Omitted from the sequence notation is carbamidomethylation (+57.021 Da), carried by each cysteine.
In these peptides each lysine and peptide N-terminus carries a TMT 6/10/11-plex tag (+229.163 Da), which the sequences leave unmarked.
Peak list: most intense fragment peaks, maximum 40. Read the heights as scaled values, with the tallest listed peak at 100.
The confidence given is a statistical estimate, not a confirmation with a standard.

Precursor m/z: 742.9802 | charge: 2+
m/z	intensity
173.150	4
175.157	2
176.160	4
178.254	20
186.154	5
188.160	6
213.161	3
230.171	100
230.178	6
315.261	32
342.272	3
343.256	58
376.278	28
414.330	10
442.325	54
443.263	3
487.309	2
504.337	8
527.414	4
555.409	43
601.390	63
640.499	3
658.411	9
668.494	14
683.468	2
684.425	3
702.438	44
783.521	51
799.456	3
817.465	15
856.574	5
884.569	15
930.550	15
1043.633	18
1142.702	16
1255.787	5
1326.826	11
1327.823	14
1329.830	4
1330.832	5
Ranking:
  IVLLDTPQK | secure, 99%
Monoisotopic mass: 1483.9380 Da
Error: +5.3 ppm
Bonds covered: 8 of 8
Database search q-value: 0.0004
Protein match: Glycosyl transferase group 1 (Dhaf_4176, B8FTU2)
Position in protein: 35-43
Taxon: Desulfitobacterium hafniense
Order not fixed by the main ion series: none
Explained peaks: 213.161 -> int(VL), 230.171 -> whole tag, 315.261 -> a1, 343.256 -> b1, 376.278 -> y1, 414.330 -> a2, 442.325 -> b2, 487.309 -> y2-NH3, 504.337 -> y2, 527.414 -> a3, 555.409 -> b3, 601.390 -> y3, 640.499 -> a4, 668.494 -> b4, 684.425 -> y4-H2O, 702.438 -> y4, 783.521 -> b5, 799.456 -> y5-H2O, 817.465 -> y5, 856.574 -> a6, 884.569 -> b6, 930.550 -> y6, 1043.633 -> y7, 1142.702 -> y8

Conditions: The material is from Desulfitobacterium hafniense DCB-2. Conditions of this sample: strain: DCB-2; material: cells; extract: OFF-Gel peptide fraction; fraction: 06. Protease used: trypsin. Precursors were fragmented using HCD; instrument: Orbitrap Fusion Lumos.